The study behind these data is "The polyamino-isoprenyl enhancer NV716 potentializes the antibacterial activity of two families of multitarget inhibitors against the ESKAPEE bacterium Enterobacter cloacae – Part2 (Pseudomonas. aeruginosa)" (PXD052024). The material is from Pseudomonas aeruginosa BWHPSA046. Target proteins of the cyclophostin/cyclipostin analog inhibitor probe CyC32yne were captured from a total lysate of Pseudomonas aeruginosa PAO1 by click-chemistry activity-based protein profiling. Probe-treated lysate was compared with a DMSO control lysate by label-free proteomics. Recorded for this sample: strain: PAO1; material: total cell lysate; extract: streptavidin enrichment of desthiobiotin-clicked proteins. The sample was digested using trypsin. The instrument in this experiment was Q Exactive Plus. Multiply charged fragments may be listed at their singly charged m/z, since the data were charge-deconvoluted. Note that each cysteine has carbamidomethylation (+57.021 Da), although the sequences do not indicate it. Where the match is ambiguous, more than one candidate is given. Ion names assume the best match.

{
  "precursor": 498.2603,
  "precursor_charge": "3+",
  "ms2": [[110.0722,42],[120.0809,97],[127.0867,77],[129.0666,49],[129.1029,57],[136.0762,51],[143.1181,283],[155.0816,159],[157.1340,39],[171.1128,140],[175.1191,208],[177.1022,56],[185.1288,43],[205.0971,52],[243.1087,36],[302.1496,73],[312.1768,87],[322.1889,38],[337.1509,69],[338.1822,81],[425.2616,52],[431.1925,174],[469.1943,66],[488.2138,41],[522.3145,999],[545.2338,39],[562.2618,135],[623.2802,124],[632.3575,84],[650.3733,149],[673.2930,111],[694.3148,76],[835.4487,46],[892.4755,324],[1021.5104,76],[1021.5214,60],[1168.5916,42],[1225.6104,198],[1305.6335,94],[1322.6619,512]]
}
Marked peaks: y1 175.12; y2 312.18; y3 425.26; y4 522.31; y5 650.37; y7 835.45; y8 892.48; y9 1021.52; y10 1168.59; y11 1225.61; y12 1322.66; b2 171.11; y12-17 1305.63; a2 143.12; internal PG-28 127.09; internal PG 155.08; internal GF-28 177.10; internal GF 205.10; internal GGQ 243.11; internal PGF 302.15; internal PGFE 431.19; internal PGFEG 488.21; internal PGFEGG 545.23; H immonium 110.07; F immonium 120.08
Top hit: VAPGFEGGQQPLHR
Probability: 0.99
Alternatives: none found
PTMs: none; Molecular formula: C66H101N21O19; Mass error: +0.5 ppm; Explained intensity: 79%; Cleavages seen: 11 of 13; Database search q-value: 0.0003